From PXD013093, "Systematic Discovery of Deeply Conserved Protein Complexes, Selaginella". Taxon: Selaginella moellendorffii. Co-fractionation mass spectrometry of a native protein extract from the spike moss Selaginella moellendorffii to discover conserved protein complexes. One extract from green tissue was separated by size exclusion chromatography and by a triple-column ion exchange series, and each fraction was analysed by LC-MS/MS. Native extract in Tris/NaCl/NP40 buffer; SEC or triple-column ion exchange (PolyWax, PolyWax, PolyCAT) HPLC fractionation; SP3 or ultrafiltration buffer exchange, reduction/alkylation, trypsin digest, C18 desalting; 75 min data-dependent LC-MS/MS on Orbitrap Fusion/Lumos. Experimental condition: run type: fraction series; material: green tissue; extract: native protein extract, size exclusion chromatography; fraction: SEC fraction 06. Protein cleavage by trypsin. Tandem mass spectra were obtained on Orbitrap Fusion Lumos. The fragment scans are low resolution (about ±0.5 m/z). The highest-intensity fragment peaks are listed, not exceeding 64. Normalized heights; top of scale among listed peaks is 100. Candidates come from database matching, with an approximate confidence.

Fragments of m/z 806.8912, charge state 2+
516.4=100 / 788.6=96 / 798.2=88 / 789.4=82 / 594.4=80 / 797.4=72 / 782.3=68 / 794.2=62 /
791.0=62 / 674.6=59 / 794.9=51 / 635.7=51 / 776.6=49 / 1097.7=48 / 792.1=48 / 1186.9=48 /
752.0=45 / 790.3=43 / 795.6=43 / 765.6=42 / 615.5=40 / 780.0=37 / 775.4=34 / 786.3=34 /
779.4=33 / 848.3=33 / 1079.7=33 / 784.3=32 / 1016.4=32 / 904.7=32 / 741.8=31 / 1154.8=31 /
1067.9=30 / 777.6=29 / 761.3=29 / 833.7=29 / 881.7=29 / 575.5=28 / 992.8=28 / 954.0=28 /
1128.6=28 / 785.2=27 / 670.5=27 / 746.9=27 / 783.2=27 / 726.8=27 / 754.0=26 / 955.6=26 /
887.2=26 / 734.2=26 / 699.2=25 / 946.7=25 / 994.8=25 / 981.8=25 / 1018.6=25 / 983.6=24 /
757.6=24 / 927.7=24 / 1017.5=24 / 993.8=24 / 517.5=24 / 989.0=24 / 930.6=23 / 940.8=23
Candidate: TDGNASYAFAVPFPR
Assignment confidence: confident, 99%
Competing matches: none
PTMs: none
Chemical formula: C74H105N19O22
Error: -0.2 ppm
Intensity explained: 19%
Bond coverage: 8 of 14
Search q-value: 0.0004
Measured neutral mass: 1611.768 Da
Order taken from the database: T1-D2, N4-A5, F9-A10, P12-R15
Peak assignments:
516.4=100 y4 / 788.6=96 unassigned / 798.2=88 precursor-H2O++ / 789.4=82 unassigned / 594.4=80 unassigned / 797.4=72 unassigned / 782.3=68 unassigned / 794.2=62 unassigned /
791.0=62 unassigned / 674.6=59 unassigned / 794.9=51 unassigned / 635.7=51 unassigned / 776.6=49 unassigned / 1097.7=48 b11 / 792.1=48 unassigned / 1186.9=48 unassigned /
752.0=45 unassigned / 790.3=43 unassigned / 795.6=43 unassigned / 765.6=42 unassigned / 615.5=40 y5 / 780.0=37 unassigned / 775.4=34 unassigned / 786.3=34 unassigned /
779.4=33 unassigned / 848.3=33 unassigned / 1079.7=33 unassigned / 784.3=32 unassigned / 1016.4=32 unassigned / 904.7=32 y8 / 741.8=31 unassigned / 1154.8=31 y10 /
1067.9=30 y9 / 777.6=29 unassigned / 761.3=29 unassigned / 833.7=29 y7 / 881.7=29 unassigned / 575.5=28 unassigned / 992.8=28 unassigned / 954.0=28 unassigned /
1128.6=28 unassigned / 785.2=27 unassigned / 670.5=27 y12++ / 746.9=27 unassigned / 783.2=27 unassigned / 726.8=27 unassigned / 754.0=26 unassigned / 955.6=26 unassigned /
887.2=26 unassigned / 734.2=26 unassigned / 699.2=25 y13++ / 946.7=25 unassigned / 994.8=25 unassigned / 981.8=25 unassigned / 1018.6=25 unassigned / 983.6=24 unassigned /
757.6=24 unassigned / 927.7=24 unassigned / 1017.5=24 unassigned / 993.8=24 unassigned / 517.5=24 y4 isotope / 989.0=24 unassigned / 930.6=23 unassigned / 940.8=23 unassigned